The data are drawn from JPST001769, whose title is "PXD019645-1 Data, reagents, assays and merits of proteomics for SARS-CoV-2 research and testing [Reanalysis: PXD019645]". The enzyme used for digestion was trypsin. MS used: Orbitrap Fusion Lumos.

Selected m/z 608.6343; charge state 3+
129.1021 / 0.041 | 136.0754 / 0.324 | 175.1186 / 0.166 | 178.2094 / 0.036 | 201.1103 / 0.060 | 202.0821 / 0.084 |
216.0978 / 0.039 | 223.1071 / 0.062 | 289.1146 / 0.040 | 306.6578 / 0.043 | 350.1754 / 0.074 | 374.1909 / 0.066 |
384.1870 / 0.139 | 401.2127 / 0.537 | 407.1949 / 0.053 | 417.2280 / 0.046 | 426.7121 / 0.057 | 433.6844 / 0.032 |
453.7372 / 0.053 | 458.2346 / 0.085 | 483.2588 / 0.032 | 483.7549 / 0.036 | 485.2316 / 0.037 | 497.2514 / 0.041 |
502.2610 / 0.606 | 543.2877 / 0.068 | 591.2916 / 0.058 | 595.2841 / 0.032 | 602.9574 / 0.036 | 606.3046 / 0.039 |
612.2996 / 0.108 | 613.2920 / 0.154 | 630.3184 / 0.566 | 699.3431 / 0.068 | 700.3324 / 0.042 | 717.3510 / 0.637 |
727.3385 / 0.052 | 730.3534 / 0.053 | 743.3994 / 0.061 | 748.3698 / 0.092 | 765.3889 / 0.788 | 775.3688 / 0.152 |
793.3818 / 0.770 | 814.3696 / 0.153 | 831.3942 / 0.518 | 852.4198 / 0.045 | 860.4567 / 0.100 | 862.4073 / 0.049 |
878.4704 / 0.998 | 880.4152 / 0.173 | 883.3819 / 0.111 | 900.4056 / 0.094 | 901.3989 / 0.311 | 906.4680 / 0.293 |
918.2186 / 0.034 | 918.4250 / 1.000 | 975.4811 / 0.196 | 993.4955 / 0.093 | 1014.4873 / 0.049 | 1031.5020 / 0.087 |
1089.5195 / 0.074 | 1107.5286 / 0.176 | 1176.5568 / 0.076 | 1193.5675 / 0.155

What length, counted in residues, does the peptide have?
It contains 15 residues.

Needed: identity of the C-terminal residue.
Arginine, R.

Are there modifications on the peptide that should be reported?
No, there is none to report.

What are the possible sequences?
1. KREESYLSNSQTPER | very high

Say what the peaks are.
136.0754 immonium Y; 175.1186 y1; 201.1103 y3²⁺; 202.0821 int SN; 216.0978 int SQ; 289.1146 int SNS; 306.6578 b5-H2O²⁺; 350.1754 y6-H2O²⁺; 384.1870 y3-NH3; 401.2127 y3; 407.1949 y7-H2O²⁺; 453.7372 b7²⁺; 485.2316 y4-NH3; 497.2514 b8²⁺; 502.2610 y4; 543.2877 b4; 602.9574 prec-NH3³⁺; 613.2920 b5-NH3; 630.3184 b5; 699.3431 y6-H2O; 717.3510 y6; 765.3889 a6; 775.3688 b6-H2O; 793.3818 b6; 814.3696 y7-NH3; 831.3942 y7; 878.4704 a7; 901.3989 y8-NH3; 906.4680 b7; 918.4250 y8; 975.4811 b8-H2O; 993.4955 b8; 1014.4873 y9-NH3; 1031.5020 y9; 1089.5195 b9-H2O; 1176.5568 b10-H2O

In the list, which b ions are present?
b4, b5, b6, b7 and b8.

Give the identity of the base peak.
m/z 918.4250 represents y8, namely the last 8 residues (SNSQTPER), charge 1+.

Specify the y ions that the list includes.
y1, y3, y4, y6, y7, y8 and y9.

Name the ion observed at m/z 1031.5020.
m/z 1031.5020 is assigned as y9, that is, the last 9 residues (LSNSQTPER), charge 1+.